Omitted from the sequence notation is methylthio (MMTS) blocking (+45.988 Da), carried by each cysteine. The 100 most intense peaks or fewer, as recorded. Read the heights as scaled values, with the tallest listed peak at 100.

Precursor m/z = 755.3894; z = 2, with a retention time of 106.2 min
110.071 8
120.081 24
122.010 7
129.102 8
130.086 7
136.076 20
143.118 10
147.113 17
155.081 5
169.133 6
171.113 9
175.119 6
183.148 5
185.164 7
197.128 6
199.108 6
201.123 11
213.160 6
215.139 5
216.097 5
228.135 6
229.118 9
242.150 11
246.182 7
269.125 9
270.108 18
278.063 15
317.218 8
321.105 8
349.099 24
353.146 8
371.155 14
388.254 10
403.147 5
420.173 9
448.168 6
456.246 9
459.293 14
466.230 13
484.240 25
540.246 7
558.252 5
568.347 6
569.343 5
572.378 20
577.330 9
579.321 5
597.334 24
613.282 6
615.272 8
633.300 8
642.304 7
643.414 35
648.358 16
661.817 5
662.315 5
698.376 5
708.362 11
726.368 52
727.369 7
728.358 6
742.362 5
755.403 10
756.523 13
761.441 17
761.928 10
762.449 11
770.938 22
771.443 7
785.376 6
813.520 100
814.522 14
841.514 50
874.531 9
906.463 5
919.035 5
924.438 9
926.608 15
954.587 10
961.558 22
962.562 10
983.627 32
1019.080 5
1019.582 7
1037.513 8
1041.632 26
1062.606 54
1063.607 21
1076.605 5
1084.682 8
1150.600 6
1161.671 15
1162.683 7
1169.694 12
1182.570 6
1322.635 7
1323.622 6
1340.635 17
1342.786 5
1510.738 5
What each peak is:
y_10 1062.606
b_4 349.099
y_9 961.558
y_10 isotope 1063.607
y_7 761.441
y_1 147.113
y_6 648.358
b_3 278.063
y_11 1161.671
y_7 isotope 762.449
y_9 isotope 962.562
a_5 420.173
y_8 874.531
y_1-H2O 129.102
a_4 321.105
y_1-NH3 130.086
y_11 isotope 1162.683
b_5 448.168
ID: AGCAVTSLLASELTK (near certain, 99%)
PTMs: only the fixed ones | Bonds covered: 8 of 14 | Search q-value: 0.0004 | Protein match: Protein diaphanous homolog 1 (Diaph1, F1M775) | Taxon: Rattus norvegicus | Measured neutral mass: 1508.764 Da | Order taken from the database: A1-C3, A10-T14

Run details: The specimen is from Rattus norvegicus. Liver powder solubilised in 1% SDS, reduced with TCEP, alkylated with MMTS, SP4 cleanup, Lys-C/trypsin digestion, C18 desalting; 50 cm C18 nanoLC, 120 min gradient, Orbitrap Exploris 480 DDA with FAIMS (-40/-60 V). Sample conditions: strain: BXH6 recombinant inbred; material: liver; genotype: Tuft1 nonsense mutant. The peptides result from digestion with trypsin. Measured on Orbitrap Exploris 480 (HCD).